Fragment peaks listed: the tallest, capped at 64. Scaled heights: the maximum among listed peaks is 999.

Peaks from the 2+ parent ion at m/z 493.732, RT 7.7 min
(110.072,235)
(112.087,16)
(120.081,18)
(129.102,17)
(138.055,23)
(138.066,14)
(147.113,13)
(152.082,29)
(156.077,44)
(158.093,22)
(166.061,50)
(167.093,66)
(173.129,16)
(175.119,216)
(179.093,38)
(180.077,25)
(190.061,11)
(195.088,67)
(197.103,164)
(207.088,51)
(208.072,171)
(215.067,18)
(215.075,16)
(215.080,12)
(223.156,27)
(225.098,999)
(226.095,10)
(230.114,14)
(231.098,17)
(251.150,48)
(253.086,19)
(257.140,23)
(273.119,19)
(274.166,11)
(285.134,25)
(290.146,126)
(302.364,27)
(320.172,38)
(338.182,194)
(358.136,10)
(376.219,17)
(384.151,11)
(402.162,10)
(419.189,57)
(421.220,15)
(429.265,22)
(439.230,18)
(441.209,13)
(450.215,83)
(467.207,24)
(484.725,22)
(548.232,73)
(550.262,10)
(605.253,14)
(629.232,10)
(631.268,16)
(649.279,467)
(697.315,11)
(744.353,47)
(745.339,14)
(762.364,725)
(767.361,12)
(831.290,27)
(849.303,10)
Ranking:
1. SHLTEEDR (prob. 99%)
Modified residues: none; Formula: C39H63N13O17; Theoretical neutral mass: 985.4465 Da; Explained intensity: 80%
Identified fragments: 225.098 [b2]; 762.364 [y6]; 649.279 [y5]; 110.072 [imm. H]; 175.119 [y1]; 338.182 [b3]; 197.103 [a2]; 290.146 [y2]; 450.215 [y7(2+)]; 548.232 [y4]; 419.189 [y3]; 207.088 [b2-18]; 251.150 [internal-HL]; 744.353 [y6-18]; 320.172 [b3-18]; 223.156 [internal-HL-28]; 158.093 [y1-17]; 484.725 [prec-18(2+)]; 273.119 [y2-17]; 439.230 [b4]; 231.098 [internal-TE]; 631.268 [y5-18]; 112.087 [imm. R-17]; 421.220 [b4-18]; 745.339 [y6-17]; 441.209 [y7-18(2+)]; 697.315 [b6]; 550.262 [b5-18]; 402.162 [y3-17]

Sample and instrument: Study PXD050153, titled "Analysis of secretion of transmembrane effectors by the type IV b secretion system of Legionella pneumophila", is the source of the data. The sample was taken from Legionella pneumophila. The study asks how transmembrane-domain effectors of Legionella pneumophila are secreted by the type IVb (Dot/Icm) secretion system. Bacterial crude membranes were separated on a sucrose density gradient into 12 fractions, and fractions were analysed by in-gel digestion and LC-MS/MS to profile effector localisation. Some inner membrane samples were urea-extracted before analysis. Peptides were generated by digestion with trypsin. Spectra from Q Exactive, fragmentation method HCD.